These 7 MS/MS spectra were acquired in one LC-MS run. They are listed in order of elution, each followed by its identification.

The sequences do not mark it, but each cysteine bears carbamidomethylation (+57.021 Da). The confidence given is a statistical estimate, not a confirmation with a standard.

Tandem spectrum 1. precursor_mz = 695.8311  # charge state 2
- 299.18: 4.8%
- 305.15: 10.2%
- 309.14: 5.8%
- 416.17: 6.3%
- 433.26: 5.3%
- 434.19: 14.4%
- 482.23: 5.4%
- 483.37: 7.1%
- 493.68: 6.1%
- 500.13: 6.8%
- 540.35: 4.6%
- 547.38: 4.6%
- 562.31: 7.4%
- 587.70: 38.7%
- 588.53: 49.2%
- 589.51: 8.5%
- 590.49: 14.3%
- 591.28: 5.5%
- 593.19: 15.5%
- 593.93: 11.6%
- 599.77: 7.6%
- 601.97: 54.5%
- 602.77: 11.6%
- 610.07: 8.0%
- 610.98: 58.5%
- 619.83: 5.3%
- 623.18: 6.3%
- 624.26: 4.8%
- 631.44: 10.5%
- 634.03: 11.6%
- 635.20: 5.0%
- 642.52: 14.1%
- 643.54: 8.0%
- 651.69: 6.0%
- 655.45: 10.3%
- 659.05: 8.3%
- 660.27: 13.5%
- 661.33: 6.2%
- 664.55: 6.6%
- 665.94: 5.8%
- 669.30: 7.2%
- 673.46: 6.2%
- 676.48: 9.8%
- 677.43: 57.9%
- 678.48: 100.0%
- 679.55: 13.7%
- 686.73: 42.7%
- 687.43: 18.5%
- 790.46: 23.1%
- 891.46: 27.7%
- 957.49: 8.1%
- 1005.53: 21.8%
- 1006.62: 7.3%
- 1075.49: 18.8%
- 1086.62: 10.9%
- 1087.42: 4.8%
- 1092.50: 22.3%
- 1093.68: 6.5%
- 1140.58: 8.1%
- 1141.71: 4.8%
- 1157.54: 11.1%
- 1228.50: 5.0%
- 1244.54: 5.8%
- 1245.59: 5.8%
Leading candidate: AVQSNTNNQEASK
Match probability: 0.99
Precursor mass error: -0.6 ppm
Taxon: Bacillus subtilis
Labelled peaks:
- 299.18: 4.8% b3
- 305.15: 10.2% y3
- 309.14: 5.8% n/a
- 416.17: 6.3% y4-18
- 433.26: 5.3% n/a
- 434.19: 14.4% y4
- 482.23: 5.4% b5-18
- 483.37: 7.1% b5-17
- 493.68: 6.1% n/a
- 500.13: 6.8% n/a
- 540.35: 4.6% n/a
- 547.38: 4.6% n/a
- 562.31: 7.4% y5
- 587.70: 38.7% n/a
- 588.53: 49.2% n/a
- 589.51: 8.5% n/a
- 590.49: 14.3% n/a
- 591.28: 5.5% n/a
- 593.19: 15.5% n/a
- 593.93: 11.6% n/a
- 599.77: 7.6% n/a
- 601.97: 54.5% y11-18(2+)
- 602.77: 11.6% n/a
- 610.07: 8.0% n/a
- 610.98: 58.5% y11(2+)
- 619.83: 5.3% n/a
- 623.18: 6.3% n/a
- 624.26: 4.8% n/a
- 631.44: 10.5% n/a
- 634.03: 11.6% n/a
- 635.20: 5.0% n/a
- 642.52: 14.1% n/a
- 643.54: 8.0% n/a
- 651.69: 6.0% n/a
- 655.45: 10.3% n/a
- 659.05: 8.3% n/a
- 660.27: 13.5% y12(2+)
- 661.33: 6.2% n/a
- 664.55: 6.6% n/a
- 665.94: 5.8% n/a
- 669.30: 7.2% n/a
- 673.46: 6.2% n/a
- 676.48: 9.8% y6
- 677.43: 57.9% n/a
- 678.48: 100.0% n/a
- 679.55: 13.7% n/a
- 686.73: 42.7% parent-18(2+)
- 687.43: 18.5% n/a
- 790.46: 23.1% y7
- 891.46: 27.7% y8
- 957.49: 8.1% b9
- 1005.53: 21.8% y9
- 1006.62: 7.3% y9+i
- 1075.49: 18.8% y10-17
- 1086.62: 10.9% b10
- 1087.42: 4.8% b10+i
- 1092.50: 22.3% y10
- 1093.68: 6.5% y10+i
- 1140.58: 8.1% b11-17
- 1141.71: 4.8% b11-17+i
- 1157.54: 11.1% b11
- 1228.50: 5.0% n/a
- 1244.54: 5.8% b12
- 1245.59: 5.8% b12+i

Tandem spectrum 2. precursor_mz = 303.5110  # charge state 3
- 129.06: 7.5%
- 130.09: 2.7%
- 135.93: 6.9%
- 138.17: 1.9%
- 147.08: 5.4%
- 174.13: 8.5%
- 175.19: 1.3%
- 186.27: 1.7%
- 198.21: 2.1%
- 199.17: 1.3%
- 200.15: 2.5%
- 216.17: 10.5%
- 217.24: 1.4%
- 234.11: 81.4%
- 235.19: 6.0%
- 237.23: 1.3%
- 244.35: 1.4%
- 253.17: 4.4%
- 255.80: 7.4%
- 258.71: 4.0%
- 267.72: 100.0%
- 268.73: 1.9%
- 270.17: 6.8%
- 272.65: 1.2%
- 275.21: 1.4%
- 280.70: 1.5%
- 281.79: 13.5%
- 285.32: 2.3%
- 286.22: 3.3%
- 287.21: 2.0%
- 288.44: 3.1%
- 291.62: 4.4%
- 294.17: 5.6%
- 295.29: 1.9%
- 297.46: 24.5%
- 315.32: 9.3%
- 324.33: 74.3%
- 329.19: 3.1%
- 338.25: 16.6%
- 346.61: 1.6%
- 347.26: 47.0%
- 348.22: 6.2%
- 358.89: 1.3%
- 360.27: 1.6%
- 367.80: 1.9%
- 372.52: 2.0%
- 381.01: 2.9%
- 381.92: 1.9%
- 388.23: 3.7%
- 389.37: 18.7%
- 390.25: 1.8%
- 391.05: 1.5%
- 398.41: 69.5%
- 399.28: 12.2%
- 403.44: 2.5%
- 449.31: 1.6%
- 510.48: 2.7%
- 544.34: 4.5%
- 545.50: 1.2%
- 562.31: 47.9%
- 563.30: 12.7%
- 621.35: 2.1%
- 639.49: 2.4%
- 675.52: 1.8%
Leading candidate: IREYISK
Match probability: 0.99
Precursor mass error: -1.7 ppm
Taxon: Bacillus subtilis
Labelled peaks:
- 129.06: 7.5% y1-18
- 130.09: 2.7% n/a
- 135.93: 6.9% n/a
- 138.17: 1.9% n/a
- 147.08: 5.4% y1
- 174.13: 8.5% y3(2+)
- 175.19: 1.3% n/a
- 186.27: 1.7% n/a
- 198.21: 2.1% n/a
- 199.17: 1.3% n/a
- 200.15: 2.5% b3(2+)
- 216.17: 10.5% y2-18
- 217.24: 1.4% n/a
- 234.11: 81.4% y2
- 235.19: 6.0% n/a
- 237.23: 1.3% n/a
- 244.35: 1.4% n/a
- 253.17: 4.4% b2-17
- 255.80: 7.4% y4(2+)
- 258.71: 4.0% n/a
- 267.72: 100.0% n/a
- 268.73: 1.9% n/a
- 270.17: 6.8% b2
- 272.65: 1.2% n/a
- 275.21: 1.4% n/a
- 280.70: 1.5% n/a
- 281.79: 13.5% b4(2+)
- 285.32: 2.3% n/a
- 286.22: 3.3% n/a
- 287.21: 2.0% n/a
- 288.44: 3.1% n/a
- 291.62: 4.4% n/a
- 294.17: 5.6% n/a
- 295.29: 1.9% n/a
- 297.46: 24.5% parent-18(3+)
- 315.32: 9.3% n/a
- 324.33: 74.3% n/a
- 329.19: 3.1% n/a
- 338.25: 16.6% b5(2+)
- 346.61: 1.6% n/a
- 347.26: 47.0% y3
- 348.22: 6.2% n/a
- 358.89: 1.3% n/a
- 360.27: 1.6% n/a
- 367.80: 1.9% n/a
- 372.52: 2.0% n/a
- 381.01: 2.9% n/a
- 381.92: 1.9% n/a
- 388.23: 3.7% n/a
- 389.37: 18.7% y6-18(2+)
- 390.25: 1.8% n/a
- 391.05: 1.5% n/a
- 398.41: 69.5% y6(2+)
- 399.28: 12.2% n/a
- 403.44: 2.5% n/a
- 449.31: 1.6% n/a
- 510.48: 2.7% n/a
- 544.34: 4.5% n/a
- 545.50: 1.2% n/a
- 562.31: 47.9% b4
- 563.30: 12.7% b4+i
- 621.35: 2.1% y5-18
- 639.49: 2.4% n/a
- 675.52: 1.8% n/a

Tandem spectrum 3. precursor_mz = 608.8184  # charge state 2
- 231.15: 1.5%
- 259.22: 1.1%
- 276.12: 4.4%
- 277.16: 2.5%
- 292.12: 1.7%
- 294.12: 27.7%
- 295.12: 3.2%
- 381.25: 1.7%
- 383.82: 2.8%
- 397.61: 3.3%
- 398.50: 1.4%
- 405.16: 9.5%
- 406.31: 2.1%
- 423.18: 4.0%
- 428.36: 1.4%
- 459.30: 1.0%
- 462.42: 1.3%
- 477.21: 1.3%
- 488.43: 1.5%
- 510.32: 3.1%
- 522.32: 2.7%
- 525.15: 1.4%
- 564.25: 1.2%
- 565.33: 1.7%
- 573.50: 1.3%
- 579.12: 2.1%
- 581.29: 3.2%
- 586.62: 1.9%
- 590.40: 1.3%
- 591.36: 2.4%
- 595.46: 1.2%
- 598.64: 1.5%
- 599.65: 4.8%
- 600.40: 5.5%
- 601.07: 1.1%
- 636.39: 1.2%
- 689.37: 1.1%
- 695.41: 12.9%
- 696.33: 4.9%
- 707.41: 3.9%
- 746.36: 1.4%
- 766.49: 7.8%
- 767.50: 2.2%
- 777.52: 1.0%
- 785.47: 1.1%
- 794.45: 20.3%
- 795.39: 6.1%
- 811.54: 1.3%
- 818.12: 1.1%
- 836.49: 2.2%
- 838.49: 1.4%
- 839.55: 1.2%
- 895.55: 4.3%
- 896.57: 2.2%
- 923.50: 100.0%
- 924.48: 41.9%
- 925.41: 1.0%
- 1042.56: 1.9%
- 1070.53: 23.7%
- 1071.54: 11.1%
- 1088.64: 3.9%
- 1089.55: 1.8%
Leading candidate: [Gln->pyro-Glu]-QLREANVEFK
Match probability: 0.99
Precursor mass error: -2.1 ppm
Taxon: Bacillus subtilis
Labelled peaks:
- 231.15: 1.5% n/a
- 259.22: 1.1% n/a
- 276.12: 4.4% y2-18
- 277.16: 2.5% n/a
- 292.12: 1.7% n/a
- 294.12: 27.7% y2
- 295.12: 3.2% n/a
- 381.25: 1.7% n/a
- 383.82: 2.8% n/a
- 397.61: 3.3% n/a
- 398.50: 1.4% n/a
- 405.16: 9.5% y3-18
- 406.31: 2.1% n/a
- 423.18: 4.0% y3
- 428.36: 1.4% n/a
- 459.30: 1.0% n/a
- 462.42: 1.3% n/a
- 477.21: 1.3% n/a
- 488.43: 1.5% n/a
- 510.32: 3.1% b4
- 522.32: 2.7% y4
- 525.15: 1.4% n/a
- 564.25: 1.2% n/a
- 565.33: 1.7% n/a
- 573.50: 1.3% n/a
- 579.12: 2.1% n/a
- 581.29: 3.2% b5
- 586.62: 1.9% n/a
- 590.40: 1.3% n/a
- 591.36: 2.4% n/a
- 595.46: 1.2% n/a
- 598.64: 1.5% n/a
- 599.65: 4.8% n/a
- 600.40: 5.5% n/a
- 601.07: 1.1% n/a
- 636.39: 1.2% n/a
- 689.37: 1.1% n/a
- 695.41: 12.9% b6
- 696.33: 4.9% b6+i
- 707.41: 3.9% y6
- 746.36: 1.4% n/a
- 766.49: 7.8% a7
- 767.50: 2.2% n/a
- 777.52: 1.0% n/a
- 785.47: 1.1% n/a
- 794.45: 20.3% b7
- 795.39: 6.1% b7+i
- 811.54: 1.3% n/a
- 818.12: 1.1% n/a
- 836.49: 2.2% y7
- 838.49: 1.4% n/a
- 839.55: 1.2% n/a
- 895.55: 4.3% a8
- 896.57: 2.2% n/a
- 923.50: 100.0% b8
- 924.48: 41.9% b8+i
- 925.41: 1.0% n/a
- 1042.56: 1.9% n/a
- 1070.53: 23.7% b9
- 1071.54: 11.1% b9+i
- 1088.64: 3.9% y9-17
- 1089.55: 1.8% y9-17+i

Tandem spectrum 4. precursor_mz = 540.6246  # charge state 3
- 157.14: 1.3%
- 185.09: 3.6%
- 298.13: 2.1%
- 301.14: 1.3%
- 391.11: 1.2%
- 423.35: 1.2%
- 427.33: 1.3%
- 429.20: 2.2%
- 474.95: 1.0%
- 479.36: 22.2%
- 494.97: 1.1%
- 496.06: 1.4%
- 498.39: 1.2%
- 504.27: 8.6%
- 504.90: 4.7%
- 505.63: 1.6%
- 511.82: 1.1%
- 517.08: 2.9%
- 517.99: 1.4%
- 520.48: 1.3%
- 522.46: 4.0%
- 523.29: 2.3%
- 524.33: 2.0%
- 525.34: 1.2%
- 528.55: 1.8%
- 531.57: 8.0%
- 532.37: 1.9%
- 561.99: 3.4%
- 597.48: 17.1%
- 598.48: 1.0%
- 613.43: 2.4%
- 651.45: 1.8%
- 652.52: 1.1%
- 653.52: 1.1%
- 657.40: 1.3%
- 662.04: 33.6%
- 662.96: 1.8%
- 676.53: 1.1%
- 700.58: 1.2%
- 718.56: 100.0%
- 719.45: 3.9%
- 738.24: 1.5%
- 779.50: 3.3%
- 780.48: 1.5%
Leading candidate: ALLEADPEYRTTLK
Match probability: 0.90
Precursor mass error: -2.9 ppm
Taxon: Bacillus subtilis
Labelled peaks:
- 157.14: 1.3% n/a
- 185.09: 3.6% b2
- 298.13: 2.1% b3
- 301.14: 1.3% n/a
- 391.11: 1.2% n/a
- 423.35: 1.2% n/a
- 427.33: 1.3% n/a
- 429.20: 2.2% n/a
- 474.95: 1.0% n/a
- 479.36: 22.2% y12(3+)
- 494.97: 1.1% n/a
- 496.06: 1.4% n/a
- 498.39: 1.2% n/a
- 504.27: 8.6% y8(2+)
- 504.90: 4.7% n/a
- 505.63: 1.6% n/a
- 511.82: 1.1% n/a
- 517.08: 2.9% y13(3+)
- 517.99: 1.4% n/a
- 520.48: 1.3% n/a
- 522.46: 4.0% n/a
- 523.29: 2.3% n/a
- 524.33: 2.0% n/a
- 525.34: 1.2% n/a
- 528.55: 1.8% n/a
- 531.57: 8.0% n/a
- 532.37: 1.9% n/a
- 561.99: 3.4% y9(2+)
- 597.48: 17.1% y10(2+)
- 598.48: 1.0% n/a
- 613.43: 2.4% b6
- 651.45: 1.8% n/a
- 652.52: 1.1% n/a
- 653.52: 1.1% n/a
- 657.40: 1.3% n/a
- 662.04: 33.6% y11(2+)
- 662.96: 1.8% n/a
- 676.53: 1.1% n/a
- 700.58: 1.2% n/a
- 718.56: 100.0% y12(2+)
- 719.45: 3.9% n/a
- 738.24: 1.5% n/a
- 779.50: 3.3% n/a
- 780.48: 1.5% n/a

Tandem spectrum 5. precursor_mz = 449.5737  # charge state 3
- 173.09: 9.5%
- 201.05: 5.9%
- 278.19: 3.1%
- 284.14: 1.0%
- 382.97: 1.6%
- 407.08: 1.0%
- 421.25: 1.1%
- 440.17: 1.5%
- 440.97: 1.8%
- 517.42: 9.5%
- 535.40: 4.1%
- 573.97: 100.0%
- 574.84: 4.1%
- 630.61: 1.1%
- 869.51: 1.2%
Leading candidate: SLLERLNQDMK
Match probability: 0.90
Precursor mass error: -2.3 ppm
Taxon: Bacillus subtilis
Labelled peaks:
- 173.09: 9.5% a2
- 201.05: 5.9% b2
- 278.19: 3.1% y2
- 284.14: 1.0% n/a
- 382.97: 1.6% n/a
- 407.08: 1.0% n/a
- 421.25: 1.1% n/a
- 440.17: 1.5% n/a
- 440.97: 1.8% n/a
- 517.42: 9.5% y8(2+)
- 535.40: 4.1% b9(2+)
- 573.97: 100.0% y9(2+)
- 574.84: 4.1% n/a
- 630.61: 1.1% n/a
- 869.51: 1.2% n/a

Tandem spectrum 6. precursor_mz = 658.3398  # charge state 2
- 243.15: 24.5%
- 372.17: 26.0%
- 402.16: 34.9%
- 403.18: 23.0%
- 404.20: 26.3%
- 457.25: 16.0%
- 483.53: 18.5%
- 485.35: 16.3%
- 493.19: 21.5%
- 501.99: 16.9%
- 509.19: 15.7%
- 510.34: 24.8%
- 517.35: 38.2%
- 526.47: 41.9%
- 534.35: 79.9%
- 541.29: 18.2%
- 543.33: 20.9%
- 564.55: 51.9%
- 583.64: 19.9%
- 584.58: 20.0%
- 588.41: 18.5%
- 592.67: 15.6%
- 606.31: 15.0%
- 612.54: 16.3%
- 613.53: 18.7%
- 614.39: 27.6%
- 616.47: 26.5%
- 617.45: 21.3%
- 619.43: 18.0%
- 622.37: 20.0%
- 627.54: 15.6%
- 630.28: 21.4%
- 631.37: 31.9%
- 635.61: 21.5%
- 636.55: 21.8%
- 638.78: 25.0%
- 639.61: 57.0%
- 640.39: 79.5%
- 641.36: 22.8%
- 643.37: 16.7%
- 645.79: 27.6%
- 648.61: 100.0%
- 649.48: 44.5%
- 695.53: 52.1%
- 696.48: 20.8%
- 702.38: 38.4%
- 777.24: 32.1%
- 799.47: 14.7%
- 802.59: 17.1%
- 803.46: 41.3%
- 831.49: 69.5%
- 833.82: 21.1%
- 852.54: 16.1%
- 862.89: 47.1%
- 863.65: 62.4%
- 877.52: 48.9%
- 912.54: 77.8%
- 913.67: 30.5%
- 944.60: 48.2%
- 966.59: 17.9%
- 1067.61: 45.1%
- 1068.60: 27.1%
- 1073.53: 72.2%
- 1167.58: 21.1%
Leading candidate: LEEIENALQEK
Match probability: 0.99
Precursor mass error: -1.3 ppm
Taxon: Bacillus subtilis
Labelled peaks:
- 243.15: 24.5% b2
- 372.17: 26.0% b3
- 402.16: 34.9% n/a
- 403.18: 23.0% n/a
- 404.20: 26.3% y3
- 457.25: 16.0% a4
- 483.53: 18.5% n/a
- 485.35: 16.3% b4
- 493.19: 21.5% n/a
- 501.99: 16.9% n/a
- 509.19: 15.7% n/a
- 510.34: 24.8% n/a
- 517.35: 38.2% y4
- 526.47: 41.9% n/a
- 534.35: 79.9% n/a
- 541.29: 18.2% n/a
- 543.33: 20.9% n/a
- 564.55: 51.9% n/a
- 583.64: 19.9% n/a
- 584.58: 20.0% n/a
- 588.41: 18.5% y5
- 592.67: 15.6% n/a
- 606.31: 15.0% n/a
- 612.54: 16.3% n/a
- 613.53: 18.7% n/a
- 614.39: 27.6% b5
- 616.47: 26.5% n/a
- 617.45: 21.3% n/a
- 619.43: 18.0% n/a
- 622.37: 20.0% n/a
- 627.54: 15.6% n/a
- 630.28: 21.4% n/a
- 631.37: 31.9% n/a
- 635.61: 21.5% n/a
- 636.55: 21.8% n/a
- 638.78: 25.0% n/a
- 639.61: 57.0% n/a
- 640.39: 79.5% n/a
- 641.36: 22.8% n/a
- 643.37: 16.7% n/a
- 645.79: 27.6% n/a
- 648.61: 100.0% n/a
- 649.48: 44.5% n/a
- 695.53: 52.1% n/a
- 696.48: 20.8% n/a
- 702.38: 38.4% y6
- 777.24: 32.1% n/a
- 799.47: 14.7% b7
- 802.59: 17.1% n/a
- 803.46: 41.3% n/a
- 831.49: 69.5% y7
- 833.82: 21.1% n/a
- 852.54: 16.1% n/a
- 862.89: 47.1% n/a
- 863.65: 62.4% n/a
- 877.52: 48.9% n/a
- 912.54: 77.8% b8
- 913.67: 30.5% b8+i
- 944.60: 48.2% y8
- 966.59: 17.9% n/a
- 1067.61: 45.1% n/a
- 1068.60: 27.1% n/a
- 1073.53: 72.2% y9
- 1167.58: 21.1% n/a

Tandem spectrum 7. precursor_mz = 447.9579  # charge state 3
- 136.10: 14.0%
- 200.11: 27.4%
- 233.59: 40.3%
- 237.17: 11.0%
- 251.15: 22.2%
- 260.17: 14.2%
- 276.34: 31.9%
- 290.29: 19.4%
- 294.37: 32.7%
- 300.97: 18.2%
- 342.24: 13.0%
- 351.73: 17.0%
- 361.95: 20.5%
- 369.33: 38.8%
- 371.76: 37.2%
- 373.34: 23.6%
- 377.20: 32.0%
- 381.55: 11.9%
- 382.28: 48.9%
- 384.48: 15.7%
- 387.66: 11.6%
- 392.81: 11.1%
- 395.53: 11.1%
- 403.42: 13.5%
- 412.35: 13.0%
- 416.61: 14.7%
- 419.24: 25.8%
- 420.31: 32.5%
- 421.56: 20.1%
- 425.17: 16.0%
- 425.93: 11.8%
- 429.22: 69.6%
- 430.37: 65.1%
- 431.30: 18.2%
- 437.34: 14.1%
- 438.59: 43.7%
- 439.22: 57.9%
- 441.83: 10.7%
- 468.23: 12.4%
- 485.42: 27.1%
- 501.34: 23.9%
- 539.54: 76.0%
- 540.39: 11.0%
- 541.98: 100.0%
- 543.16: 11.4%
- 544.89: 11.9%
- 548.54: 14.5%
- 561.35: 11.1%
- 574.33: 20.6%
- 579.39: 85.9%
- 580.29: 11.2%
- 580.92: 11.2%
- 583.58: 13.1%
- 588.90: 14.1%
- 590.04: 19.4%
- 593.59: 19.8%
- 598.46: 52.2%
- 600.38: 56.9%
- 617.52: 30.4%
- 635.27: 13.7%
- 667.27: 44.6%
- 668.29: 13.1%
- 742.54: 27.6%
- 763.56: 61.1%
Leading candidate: RLVPLYVQLLK
Match probability: 0.99
Precursor mass error: -1.9 ppm
Taxon: Bacillus subtilis
Labelled peaks:
- 136.10: 14.0% imm(Y)
- 200.11: 27.4% n/a
- 233.59: 40.3% b4(2+)
- 237.17: 11.0% n/a
- 251.15: 22.2% y4(2+)
- 260.17: 14.2% y2
- 276.34: 31.9% n/a
- 290.29: 19.4% b5(2+)
- 294.37: 32.7% n/a
- 300.97: 18.2% y5(2+)
- 342.24: 13.0% n/a
- 351.73: 17.0% n/a
- 361.95: 20.5% n/a
- 369.33: 38.8% b3
- 371.76: 37.2% b6(2+)
- 373.34: 23.6% y3
- 377.20: 32.0% n/a
- 381.55: 11.9% n/a
- 382.28: 48.9% y6(2+)
- 384.48: 15.7% n/a
- 387.66: 11.6% n/a
- 392.81: 11.1% n/a
- 395.53: 11.1% n/a
- 403.42: 13.5% n/a
- 412.35: 13.0% n/a
- 416.61: 14.7% n/a
- 419.24: 25.8% n/a
- 420.31: 32.5% n/a
- 421.56: 20.1% b7(2+)
- 425.17: 16.0% n/a
- 425.93: 11.8% n/a
- 429.22: 69.6% n/a
- 430.37: 65.1% n/a
- 431.30: 18.2% n/a
- 437.34: 14.1% n/a
- 438.59: 43.7% n/a
- 439.22: 57.9% y7(2+)
- 441.83: 10.7% n/a
- 468.23: 12.4% n/a
- 485.42: 27.1% b8(2+)
- 501.34: 23.9% y4
- 539.54: 76.0% n/a
- 540.39: 11.0% n/a
- 541.98: 100.0% b9(2+)
- 543.16: 11.4% n/a
- 544.89: 11.9% n/a
- 548.54: 14.5% n/a
- 561.35: 11.1% n/a
- 574.33: 20.6% n/a
- 579.39: 85.9% b5
- 580.29: 11.2% b5+i
- 580.92: 11.2% n/a
- 583.58: 13.1% n/a
- 588.90: 14.1% n/a
- 590.04: 19.4% n/a
- 593.59: 19.8% y10(2+)
- 598.46: 52.2% b10(2+)
- 600.38: 56.9% y5
- 617.52: 30.4% n/a
- 635.27: 13.7% n/a
- 667.27: 44.6% n/a
- 668.29: 13.1% n/a
- 742.54: 27.6% b6
- 763.56: 61.1% y6

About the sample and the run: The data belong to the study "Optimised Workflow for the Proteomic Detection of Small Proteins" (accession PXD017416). The biological source of the sample is Bacillus subtilis subsp. subtilis str. 168. Enzyme: trypsin. Fragmentation type: CID. The fragment scans are low resolution (about ±0.5 m/z).